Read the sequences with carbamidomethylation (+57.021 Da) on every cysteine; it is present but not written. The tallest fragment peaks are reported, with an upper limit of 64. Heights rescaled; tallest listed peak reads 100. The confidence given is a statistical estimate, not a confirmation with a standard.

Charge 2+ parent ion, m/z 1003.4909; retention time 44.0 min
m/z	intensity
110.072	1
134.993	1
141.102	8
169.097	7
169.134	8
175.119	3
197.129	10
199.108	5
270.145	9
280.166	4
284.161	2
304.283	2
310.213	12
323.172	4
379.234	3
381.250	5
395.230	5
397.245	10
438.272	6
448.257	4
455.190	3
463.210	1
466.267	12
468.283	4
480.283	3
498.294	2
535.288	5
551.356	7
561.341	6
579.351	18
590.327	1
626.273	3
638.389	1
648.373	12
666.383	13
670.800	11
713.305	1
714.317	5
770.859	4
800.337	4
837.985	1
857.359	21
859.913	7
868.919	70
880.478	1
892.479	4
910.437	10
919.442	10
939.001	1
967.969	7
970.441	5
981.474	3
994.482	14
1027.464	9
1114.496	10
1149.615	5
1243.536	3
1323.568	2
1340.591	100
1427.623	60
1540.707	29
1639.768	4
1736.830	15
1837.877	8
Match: APTPVLSPESGIGSSYQCR
Chance of being right: 0.99
PTMs: only the fixed ones; Elemental formula: C85H136N24O30S; Calculated mass: 2004.9575 Da; Matched intensity: 92%; Backbone bonds with an ion: 17 of 18; Organism: Homo sapiens
What each peak is: 175.119 y_1; 463.210 y_3; 626.273 y_4; 713.305 y_5; 800.337 y_6; 857.359 y_7; 970.441 y_8; 1027.464 y_9; 1114.496 y_10; 1243.536 y_11; 1340.591 y_12; 670.800 y_12 2+; 1427.623 y_13; 714.317 y_13 2+; 1540.707 y_14; 770.859 y_14 2+; 1639.768 y_15; 1736.830 y_16; 868.919 y_16 2+; 1837.877 y_17; 919.442 y_17 2+; 967.969 y_18 2+; 169.097 b_2; 270.145 b_3; 466.267 b_5; 579.351 b_6; 666.383 b_7; 892.479 b_9; 1149.615 b_12; 1323.568 y_12-NH3; 859.913 y_16-H2O 2+; 910.437 y_17-H2O 2+; 448.257 b_5-H2O; 561.341 b_6-H2O; 648.373 b_7-H2O; 141.102 a_2; 438.272 a_5; 551.356 a_6; 638.389 a_7; 994.482 precursor-H2O 2+; 169.134 internal PV-CO; 197.129 internal PV; 199.108 internal PT; 310.213 internal PVL; 395.230 internal PTPV; 397.245 internal PVLS

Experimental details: Derived from Homo sapiens. Proteins were proteolysed with trypsin. MS/MS fragmentation: HCD.